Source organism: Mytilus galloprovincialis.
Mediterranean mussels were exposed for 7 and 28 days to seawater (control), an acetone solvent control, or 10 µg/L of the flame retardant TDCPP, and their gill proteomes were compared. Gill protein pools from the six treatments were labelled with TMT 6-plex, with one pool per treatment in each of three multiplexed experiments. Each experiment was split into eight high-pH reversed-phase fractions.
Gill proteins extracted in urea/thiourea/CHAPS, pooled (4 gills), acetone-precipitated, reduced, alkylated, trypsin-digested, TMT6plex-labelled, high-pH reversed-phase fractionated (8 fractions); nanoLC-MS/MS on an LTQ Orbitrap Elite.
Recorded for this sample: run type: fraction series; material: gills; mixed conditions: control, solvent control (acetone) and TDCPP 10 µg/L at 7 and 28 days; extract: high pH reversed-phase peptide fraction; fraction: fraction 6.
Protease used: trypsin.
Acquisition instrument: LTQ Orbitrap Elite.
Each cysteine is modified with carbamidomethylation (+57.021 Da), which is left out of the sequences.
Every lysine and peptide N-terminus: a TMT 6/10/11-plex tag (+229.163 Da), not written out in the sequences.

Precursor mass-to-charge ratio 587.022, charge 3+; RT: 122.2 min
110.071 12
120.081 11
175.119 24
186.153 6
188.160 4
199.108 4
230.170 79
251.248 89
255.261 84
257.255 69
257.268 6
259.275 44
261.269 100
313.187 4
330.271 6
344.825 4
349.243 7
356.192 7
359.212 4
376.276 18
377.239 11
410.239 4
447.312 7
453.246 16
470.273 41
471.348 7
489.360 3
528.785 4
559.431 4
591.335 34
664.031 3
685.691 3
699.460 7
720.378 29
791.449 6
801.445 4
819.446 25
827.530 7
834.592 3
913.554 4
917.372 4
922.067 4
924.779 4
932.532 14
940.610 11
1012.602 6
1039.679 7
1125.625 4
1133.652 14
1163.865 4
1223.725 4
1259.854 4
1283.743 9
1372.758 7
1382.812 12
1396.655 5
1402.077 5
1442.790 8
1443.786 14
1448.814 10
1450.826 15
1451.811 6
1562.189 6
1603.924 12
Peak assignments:
120.08  F immonium
175.12  y1
230.17  tag ion
349.24  a1
356.19  y3-NH3
377.24  b1
453.25  y4-NH3
470.27  y4
591.34  b3
699.46  EVLK internal
720.38  b4
791.45  a5
819.45  b5
827.53  y5
932.53  b6
940.61  y6
1039.68  y7
1283.74  y9
1382.81  y10
Candidates, best first:
1. FVDEVLKPPTR (very strong)
Modified residues: only the fixed ones
Monoisotopic mass: 1758.0446 Da
Bond coverage: 8 of 10
Protein: EF-hand domain-containing protein (MGAL_10B044847, A0A8B6BEK1)
Organism: Mytilus galloprovincialis
Stretches of unproven order: P8-T10